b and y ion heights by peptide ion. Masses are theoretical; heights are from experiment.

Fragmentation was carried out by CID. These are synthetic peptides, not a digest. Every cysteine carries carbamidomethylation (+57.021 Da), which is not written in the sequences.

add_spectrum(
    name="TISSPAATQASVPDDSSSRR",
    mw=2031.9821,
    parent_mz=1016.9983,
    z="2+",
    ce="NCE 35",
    ions=[
    (302.171,1,"b3"),
    (331.220,1,"y2"),
    (389.203,1,"b4"),
    (418.252,12,"y3"),
    (486.256,1,"b5"),
    (505.284,2,"y4"),
    (553.265,2,"y10²⁺"),
    (557.293,4,"b6"),
    (592.316,100,"y5"),
    (628.330,6,"b7"),
    (703.337,11,"y13²⁺"),
    (707.343,76,"y6"),
    (729.378,5,"b8"),
    (738.856,11,"y14²⁺"),
    (774.374,4,"y15²⁺"),
    (822.900,45,"y16²⁺"),
    (857.436,15,"b9"),
    (866.416,19,"y17²⁺"),
    (909.932,21,"y18²⁺"),
    (919.423,21,"y8"),
    (928.473,13,"b10"),
    (966.474,3,"y19²⁺"),
    (1105.523,5,"y10"),
    (1114.574,23,"b12"),
    (1176.560,4,"y11"),
    (1304.619,1,"y12"),
    (1326.654,15,"b14"),
    (1405.667,2,"y13"),
    (1441.681,18,"b15"),
    (1476.704,1,"y14"),
    (1644.794,1,"y16"),
    (1702.777,1,"b18"),
    (1731.826,1,"y17"),
    (1858.878,16,"b19")
]
)

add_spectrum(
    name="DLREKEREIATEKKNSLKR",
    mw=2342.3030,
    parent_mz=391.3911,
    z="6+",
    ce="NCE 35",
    ions=[
    (139.438,1,"y3³⁺"),
    (152.111,1,"y2²⁺"),
    (168.448,1,"y4³⁺"),
    (175.119,8,"y1"),
    (193.113,1,"b3²⁺"),
    (206.462,1,"y5³⁺"),
    (208.653,1,"y3²⁺"),
    (214.790,1,"b5³⁺"),
    (229.118,1,"b2"),
    (249.161,2,"y6³⁺"),
    (252.169,2,"y4²⁺"),
    (257.635,1,"b4²⁺"),
    (291.859,100,"y7³⁺"),
    (303.214,13,"y2"),
    (309.190,5,"y5²⁺"),
    (309.838,5,"b7³⁺"),
    (334.873,1,"y8³⁺"),
    (352.853,3,"b8³⁺"),
    (368.556,6,"y9³⁺"),
    (385.219,7,"b3"),
    (386.203,1,"b6²⁺"),
    (390.547,1,"b9³⁺"),
    (414.226,6,"b10³⁺"),
    (416.298,5,"y3"),
    (429.930,5,"y11³⁺"),
    (437.285,14,"y7²⁺"),
    (447.909,4,"b11³⁺"),
    (464.254,2,"b7²⁺"),
    (472.944,3,"y12³⁺"),
    (490.923,11,"b12³⁺"),
    (501.806,2,"y8²⁺"),
    (503.330,4,"y4"),
    (514.262,3,"b4"),
    (528.775,2,"b8²⁺"),
    (552.330,5,"y9²⁺"),
    (567.992,1,"y14³⁺"),
    (576.320,1,"b14³⁺"),
    (585.317,3,"b9²⁺"),
    (587.849,2,"y10²⁺"),
    (610.690,1,"y15³⁺"),
    (614.334,3,"b15³⁺"),
    (617.373,6,"y5"),
    (620.836,13,"b10²⁺"),
    (642.357,1,"b5"),
    (643.345,1,"b16³⁺"),
    (644.391,1,"y11²⁺"),
    (653.704,3,"y16³⁺"),
    (671.360,12,"b11²⁺"),
    (681.039,1,"b17³⁺"),
    (723.738,1,"b18³⁺"),
    (735.881,3,"b12²⁺"),
    (745.468,1,"y6"),
    (771.400,1,"b6"),
    (799.928,1,"b13²⁺"),
    (873.563,1,"y7"),
    (1002.605,1,"y8"),
    (1470.755,1,"b12")
]
)

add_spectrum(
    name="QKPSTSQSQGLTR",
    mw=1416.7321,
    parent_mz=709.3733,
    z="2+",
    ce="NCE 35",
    ions=[
    (257.161,1,"b2"),
    (276.167,1,"y2"),
    (354.214,1,"b3"),
    (379.196,1,"b7²⁺"),
    (389.251,1,"y3"),
    (395.214,1,"y7²⁺"),
    (441.246,1,"b4"),
    (446.272,6,"y4"),
    (489.254,2,"y9²⁺"),
    (515.252,1,"b10²⁺"),
    (532.770,1,"y10²⁺"),
    (542.293,1,"b5"),
    (574.331,3,"y5"),
    (581.297,42,"y11²⁺"),
    (622.318,1,"b12²⁺"),
    (629.325,1,"b6"),
    (645.344,4,"y12²⁺"),
    (661.363,11,"y6"),
    (757.384,1,"b7"),
    (789.421,4,"y7"),
    (844.416,1,"b8"),
    (876.453,7,"y8"),
    (972.474,1,"b9"),
    (977.501,5,"y9"),
    (1029.496,1,"b10"),
    (1064.533,3,"y10"),
    (1142.580,1,"b11"),
    (1161.586,100,"y11"),
    (1243.628,2,"b12")
]
)

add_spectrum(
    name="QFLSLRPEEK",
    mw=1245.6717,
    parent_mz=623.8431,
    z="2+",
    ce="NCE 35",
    ions=[
    (276.134,52,"b2"),
    (276.155,52,"y2"),
    (373.221,2,"b6²⁺"),
    (386.222,1,"y6²⁺"),
    (389.218,16,"b3"),
    (405.198,1,"y3"),
    (429.738,5,"y7²⁺"),
    (476.250,7,"b4"),
    (486.269,9,"b8²⁺"),
    (486.280,9,"y8²⁺"),
    (502.251,35,"y4"),
    (550.790,33,"b9²⁺"),
    (559.814,17,"y9²⁺"),
    (589.334,2,"b5"),
    (658.352,26,"y5"),
    (745.436,25,"b6"),
    (771.436,14,"y6"),
    (842.488,2,"b7"),
    (858.468,50,"y7"),
    (971.531,100,"b8"),
    (971.552,100,"y8"),
    (1100.573,18,"b9"),
    (1118.620,7,"y9")
]
)